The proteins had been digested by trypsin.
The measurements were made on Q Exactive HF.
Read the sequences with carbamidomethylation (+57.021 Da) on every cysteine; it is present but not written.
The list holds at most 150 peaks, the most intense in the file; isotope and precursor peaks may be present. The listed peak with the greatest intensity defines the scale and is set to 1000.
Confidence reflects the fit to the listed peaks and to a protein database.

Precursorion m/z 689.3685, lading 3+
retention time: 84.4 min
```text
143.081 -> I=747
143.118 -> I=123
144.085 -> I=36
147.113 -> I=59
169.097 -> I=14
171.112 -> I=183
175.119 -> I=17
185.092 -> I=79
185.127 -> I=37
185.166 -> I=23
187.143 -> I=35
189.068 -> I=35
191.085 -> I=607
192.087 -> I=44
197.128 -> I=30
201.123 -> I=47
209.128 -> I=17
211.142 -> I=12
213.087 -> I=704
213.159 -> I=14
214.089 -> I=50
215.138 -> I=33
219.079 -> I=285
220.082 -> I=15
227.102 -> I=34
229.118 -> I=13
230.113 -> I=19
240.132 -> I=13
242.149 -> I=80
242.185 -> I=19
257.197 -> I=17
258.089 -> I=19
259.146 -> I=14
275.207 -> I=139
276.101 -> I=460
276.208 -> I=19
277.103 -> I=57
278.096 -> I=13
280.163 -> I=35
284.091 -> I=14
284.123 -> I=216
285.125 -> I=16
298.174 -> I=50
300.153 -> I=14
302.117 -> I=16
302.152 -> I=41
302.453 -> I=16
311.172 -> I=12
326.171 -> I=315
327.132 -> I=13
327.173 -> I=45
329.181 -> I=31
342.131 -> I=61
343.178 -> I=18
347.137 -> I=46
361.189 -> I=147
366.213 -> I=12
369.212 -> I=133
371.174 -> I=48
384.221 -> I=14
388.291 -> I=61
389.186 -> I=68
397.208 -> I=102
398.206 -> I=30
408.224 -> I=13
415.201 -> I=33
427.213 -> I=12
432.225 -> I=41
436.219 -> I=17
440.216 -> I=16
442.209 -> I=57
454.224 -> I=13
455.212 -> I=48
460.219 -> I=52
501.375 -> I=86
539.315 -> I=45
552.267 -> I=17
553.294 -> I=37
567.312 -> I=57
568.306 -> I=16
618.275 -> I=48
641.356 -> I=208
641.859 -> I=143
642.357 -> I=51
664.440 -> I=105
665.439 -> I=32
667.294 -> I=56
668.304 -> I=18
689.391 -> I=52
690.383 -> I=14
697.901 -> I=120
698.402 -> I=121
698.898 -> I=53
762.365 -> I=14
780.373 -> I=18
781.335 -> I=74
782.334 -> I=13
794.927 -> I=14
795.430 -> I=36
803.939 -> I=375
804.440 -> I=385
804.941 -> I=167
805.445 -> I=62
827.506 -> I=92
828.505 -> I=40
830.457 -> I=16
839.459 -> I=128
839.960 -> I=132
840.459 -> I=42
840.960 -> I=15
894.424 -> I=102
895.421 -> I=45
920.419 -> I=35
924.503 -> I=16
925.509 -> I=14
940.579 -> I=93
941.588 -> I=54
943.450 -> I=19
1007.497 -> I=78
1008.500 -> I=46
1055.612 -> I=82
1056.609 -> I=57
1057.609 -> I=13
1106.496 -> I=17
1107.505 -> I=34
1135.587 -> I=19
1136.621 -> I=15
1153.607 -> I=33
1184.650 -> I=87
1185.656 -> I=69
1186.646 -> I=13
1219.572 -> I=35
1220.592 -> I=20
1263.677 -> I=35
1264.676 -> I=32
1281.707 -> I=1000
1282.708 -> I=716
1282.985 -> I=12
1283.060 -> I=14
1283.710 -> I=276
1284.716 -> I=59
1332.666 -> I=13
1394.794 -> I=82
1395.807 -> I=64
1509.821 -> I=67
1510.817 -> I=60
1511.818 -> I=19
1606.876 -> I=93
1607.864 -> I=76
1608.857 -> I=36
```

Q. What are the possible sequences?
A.
- SMGLAPDLPEDLYYLIKK (prob. 99%)

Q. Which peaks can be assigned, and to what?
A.
1281.707 y10
1282.708 y10 M+1
213.087 internal PD
191.085 a2
276.101 b3
804.440 y13++ M+1
803.939 y13++
326.171 internal PDL
219.079 b2
1283.710 y10 M+2
284.123 internal APD
641.356 y10++
171.112 internal GL
804.941 y13++ M+2
361.189 a4
641.859 y10++ M+1
275.207 y2
839.960 y14++ M+1
839.459 y14++
143.118 internal GL-CO
698.402 y11++ M+1
697.901 y11++
664.440 y5
397.208 internal LAPD
1606.876 y13
940.579 y7
827.506 y6
1184.650 y9
501.375 y4
1055.612 y8
1394.794 y11
242.149 internal GLA
185.092 internal PD-CO
781.335 internal PEDLYY
1185.656 y9 M+1
389.186 b4
1509.821 y12
1395.807 y11 M+1
805.445 y13++ M+3
342.131 internal PED
388.291 y3
1510.817 y12 M+1
1284.716 y10 M+3
147.113 y1
1056.609 y8 M+1
442.209 b5-H2O
277.103 b3 M+1
667.294 internal PDLPED
941.588 y7 M+1
698.898 y11++ M+2
460.219 b5
642.357 y10++ M+2
214.089 internal PD M+1
371.174 b4-H2O
618.275 internal PEDLY
455.212 internal DLPE
201.123 internal DL-CO
327.173 internal PDL M+1
192.087 a2 M+1
840.459 y14++ M+2
432.225 a5
302.152 internal MGL
828.505 y6 M+1
185.127 internal LA
795.430 y13-NH3++
189.068 internal MG
227.102 internal PE
665.439 y5 M+1
242.185 internal IK
258.089 b3-H2O
276.208 y2 M+1
1511.818 y12 M+2
257.197 y2-H2O
552.267 internal PDLPE
924.503 y16++
830.457 y14-H2O++
285.125 internal APD M+1
440.216 internal LYY
840.960 y14++ M+3
220.082 b2 M+1
169.097 internal AP
794.927 y13-H2O++
1057.609 y8 M+2
229.118 internal DL
782.334 internal PEDLYY M+1
327.132 internal YY
211.142 internal LP